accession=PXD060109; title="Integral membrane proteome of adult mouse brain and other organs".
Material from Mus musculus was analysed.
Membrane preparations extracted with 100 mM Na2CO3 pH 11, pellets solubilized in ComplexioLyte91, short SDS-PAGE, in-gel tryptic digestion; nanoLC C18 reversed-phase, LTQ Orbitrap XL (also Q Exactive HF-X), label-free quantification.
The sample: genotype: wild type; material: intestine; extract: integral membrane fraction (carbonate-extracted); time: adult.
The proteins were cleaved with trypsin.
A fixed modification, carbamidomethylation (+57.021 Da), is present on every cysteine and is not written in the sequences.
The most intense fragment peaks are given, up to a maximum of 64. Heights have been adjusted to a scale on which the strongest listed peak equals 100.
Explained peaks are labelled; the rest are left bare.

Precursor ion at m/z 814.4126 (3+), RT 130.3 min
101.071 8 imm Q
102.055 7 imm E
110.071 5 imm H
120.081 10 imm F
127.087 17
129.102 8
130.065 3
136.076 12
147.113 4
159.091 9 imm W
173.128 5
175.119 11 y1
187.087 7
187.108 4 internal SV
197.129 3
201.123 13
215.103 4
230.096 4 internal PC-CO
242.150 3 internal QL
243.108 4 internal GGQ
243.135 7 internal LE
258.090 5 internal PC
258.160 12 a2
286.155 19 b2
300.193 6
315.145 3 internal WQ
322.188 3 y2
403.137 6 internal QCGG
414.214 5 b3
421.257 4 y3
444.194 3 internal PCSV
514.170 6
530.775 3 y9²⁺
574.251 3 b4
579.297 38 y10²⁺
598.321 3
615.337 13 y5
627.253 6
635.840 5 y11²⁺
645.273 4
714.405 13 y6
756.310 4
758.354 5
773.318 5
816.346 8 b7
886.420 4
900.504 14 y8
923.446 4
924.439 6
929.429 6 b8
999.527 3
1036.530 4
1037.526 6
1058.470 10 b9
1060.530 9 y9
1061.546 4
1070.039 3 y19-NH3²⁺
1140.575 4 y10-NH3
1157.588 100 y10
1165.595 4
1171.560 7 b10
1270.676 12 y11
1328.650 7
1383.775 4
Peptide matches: {"VWQCGGQLEIIPCSVVGHVFR": "very high, 99%"}
Mods: only the fixed ones; Matched intensity: 70%; Cleavages seen: 15 of 20; Protein's organism: Mus musculus; Observed mass: 2440.216 Da; Order taken from the database: V1-W2, G5-Q7, S14-V15, G17-H18